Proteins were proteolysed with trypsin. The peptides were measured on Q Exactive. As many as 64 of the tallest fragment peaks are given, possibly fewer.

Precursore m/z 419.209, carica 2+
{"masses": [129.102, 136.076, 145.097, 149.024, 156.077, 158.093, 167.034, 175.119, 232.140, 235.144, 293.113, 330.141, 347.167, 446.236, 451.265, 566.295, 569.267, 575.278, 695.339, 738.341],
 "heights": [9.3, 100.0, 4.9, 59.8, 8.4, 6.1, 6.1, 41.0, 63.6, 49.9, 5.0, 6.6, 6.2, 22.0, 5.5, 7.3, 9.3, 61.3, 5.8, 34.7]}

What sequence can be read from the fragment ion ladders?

The neutral mass calculated from the precursor m/z 419.209 and charge 2+ is 836.403 Da.

y series, read from the C-terminus, starting from water plus a proton (19.018):
y1 175.119: +156.101 = R
y2 232.140: +57.021 = G
y3 347.167: +115.027 = D
y4 446.236: +99.069 = V
y5 575.278: +129.042 = E
y6 738.341: +163.063 = Y
From the last y ion to the whole peptide (MH+): 99.07 = V

VYEVDGR is the matched peptide, and its calculated mass is 836.403 Da.

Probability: 0.99
Assigned peaks: {"y1": 175.119, "y2": 232.140, "y3": 347.167, "y4": 446.236, "y5": 575.278, "y6": 738.341, "y1-NH3": 158.093, "y3-NH3": 330.141, "a2": 235.144, "int. YE": 293.113, "immonium Y": 136.076}